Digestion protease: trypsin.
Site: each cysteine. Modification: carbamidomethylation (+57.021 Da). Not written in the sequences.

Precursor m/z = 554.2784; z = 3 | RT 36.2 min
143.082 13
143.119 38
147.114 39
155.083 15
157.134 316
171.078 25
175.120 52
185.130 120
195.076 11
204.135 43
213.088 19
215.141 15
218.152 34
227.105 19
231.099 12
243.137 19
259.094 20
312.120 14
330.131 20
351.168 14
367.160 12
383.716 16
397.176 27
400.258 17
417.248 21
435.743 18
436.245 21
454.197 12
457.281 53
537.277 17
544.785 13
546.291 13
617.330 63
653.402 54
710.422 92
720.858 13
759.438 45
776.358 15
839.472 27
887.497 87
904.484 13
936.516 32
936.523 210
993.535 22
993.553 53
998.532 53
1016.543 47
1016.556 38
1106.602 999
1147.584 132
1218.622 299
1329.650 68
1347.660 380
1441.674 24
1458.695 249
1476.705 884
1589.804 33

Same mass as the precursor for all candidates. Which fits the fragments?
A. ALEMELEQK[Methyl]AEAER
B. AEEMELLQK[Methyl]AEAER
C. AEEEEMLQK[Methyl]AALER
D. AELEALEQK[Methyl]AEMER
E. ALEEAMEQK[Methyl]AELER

The answer is E.

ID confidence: 90%
Peak annotations: 157.13 a_2, 175.12 y_1, 185.13 b_2, 215.14 internal LE-CO, 231.10 internal EE-CO, 243.14 internal LE, 259.09 internal EE, 312.12 internal EEA-H2O, 330.13 internal EEA, 417.25 y_3, 435.74 y_7-NH3(2+), 546.29 y_4, 617.33 y_5, 759.44 y_6, 887.50 y_7, 998.53 y_8-H2O, 1016.54 y_8, 1147.58 y_9, 1218.62 y_10, 1329.65 y_11-H2O, 1347.66 y_11, 1458.70 y_12-H2O, 1476.71 y_12, 1589.80 y_13